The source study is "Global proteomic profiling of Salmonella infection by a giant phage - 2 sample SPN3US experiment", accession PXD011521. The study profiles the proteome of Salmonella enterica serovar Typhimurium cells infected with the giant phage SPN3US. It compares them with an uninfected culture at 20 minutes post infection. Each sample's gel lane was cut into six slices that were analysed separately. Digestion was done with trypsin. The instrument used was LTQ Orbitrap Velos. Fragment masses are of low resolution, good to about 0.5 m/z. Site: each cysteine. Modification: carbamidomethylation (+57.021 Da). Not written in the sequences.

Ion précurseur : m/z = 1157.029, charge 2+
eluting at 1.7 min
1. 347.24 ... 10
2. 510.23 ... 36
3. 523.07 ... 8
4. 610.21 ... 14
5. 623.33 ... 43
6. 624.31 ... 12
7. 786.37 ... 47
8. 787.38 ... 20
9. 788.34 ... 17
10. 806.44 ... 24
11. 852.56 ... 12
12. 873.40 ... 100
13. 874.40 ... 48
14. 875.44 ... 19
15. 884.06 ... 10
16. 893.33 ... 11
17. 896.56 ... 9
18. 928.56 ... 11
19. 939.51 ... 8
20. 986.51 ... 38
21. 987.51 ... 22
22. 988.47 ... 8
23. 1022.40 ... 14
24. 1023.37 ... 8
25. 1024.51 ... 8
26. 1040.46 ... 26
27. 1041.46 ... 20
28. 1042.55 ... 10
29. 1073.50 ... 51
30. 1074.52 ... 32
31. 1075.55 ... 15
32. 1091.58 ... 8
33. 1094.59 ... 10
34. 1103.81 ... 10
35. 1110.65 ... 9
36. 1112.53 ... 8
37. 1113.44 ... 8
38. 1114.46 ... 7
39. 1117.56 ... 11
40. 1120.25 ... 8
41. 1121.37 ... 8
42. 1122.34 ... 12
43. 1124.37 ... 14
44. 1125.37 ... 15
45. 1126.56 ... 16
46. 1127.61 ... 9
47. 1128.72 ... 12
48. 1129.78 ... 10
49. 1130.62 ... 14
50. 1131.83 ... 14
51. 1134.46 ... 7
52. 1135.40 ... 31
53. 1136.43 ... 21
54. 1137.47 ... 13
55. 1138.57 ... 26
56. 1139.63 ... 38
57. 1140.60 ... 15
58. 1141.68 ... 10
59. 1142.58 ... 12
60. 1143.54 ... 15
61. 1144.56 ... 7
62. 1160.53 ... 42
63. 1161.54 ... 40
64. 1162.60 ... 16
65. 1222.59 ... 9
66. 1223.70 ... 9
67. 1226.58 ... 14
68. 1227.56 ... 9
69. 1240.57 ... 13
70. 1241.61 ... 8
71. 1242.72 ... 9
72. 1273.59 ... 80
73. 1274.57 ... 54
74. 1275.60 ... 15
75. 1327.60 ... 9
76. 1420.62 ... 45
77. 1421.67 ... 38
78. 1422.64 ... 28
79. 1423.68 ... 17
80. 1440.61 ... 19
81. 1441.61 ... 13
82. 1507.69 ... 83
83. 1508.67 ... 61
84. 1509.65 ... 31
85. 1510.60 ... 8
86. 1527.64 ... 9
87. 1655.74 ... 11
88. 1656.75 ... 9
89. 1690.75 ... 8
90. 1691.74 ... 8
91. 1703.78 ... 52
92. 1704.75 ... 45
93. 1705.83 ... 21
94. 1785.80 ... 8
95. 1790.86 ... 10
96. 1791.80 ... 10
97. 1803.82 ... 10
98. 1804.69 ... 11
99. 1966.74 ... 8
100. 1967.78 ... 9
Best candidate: YEDDSPVSFISSLSYLYGDR [0.99]
Modified residues: none; Calculated mass: 2312.0485 Da; Backbone bonds with an ion: 13 of 19; Neutral mass: 2312.043 Da; Residues whose order the peaks leave open: Y1-D4, P6-V7, G18-R20
Peak identities: y3 (347.24) | y4 (510.23) | y5 (623.33) | y6 (786.37) | y7 (873.40) | y8 (986.51) | y9 (1073.50) | y10 (1160.53) | y11 (1273.59) | y12 (1420.62) | y13 (1507.69) | y15 (1703.78) | y15^2 (852.56) | y16 (1790.86) | b4 (523.07) | b5 (610.21) | b7 (806.44) | b8 (893.33) | b9 (1040.46) | b11 (1240.57) | b12 (1327.60) | b13 (1440.61) | b14 (1527.64) | b15 (1690.75) | b16 (1803.82) | y10-18 (1142.58) | y10-17 (1143.54) | b9-18 (1022.40) | b10-18 (1135.40) | b11-18 (1222.59) | b16-18 (1785.80) | y5 M+1 (624.31) | y6 M+1 (787.38) | y7 M+1 (874.40) | y8 M+1 (987.51) | b9 M+1 (1041.46) | y9 M+1 (1074.52) | b10-18 M+1 (1136.43) | y10-17 M+1 (1144.56) | b11 M+1 (1241.61) | y11 M+1 (1274.57) | y12 M+1 (1421.67) | b13 M+1 (1441.61) | y13 M+1 (1508.67) | b15 M+1 (1691.74) | y15 M+1 (1704.75) | y16 M+1 (1791.80) | b16 M+1 (1804.69)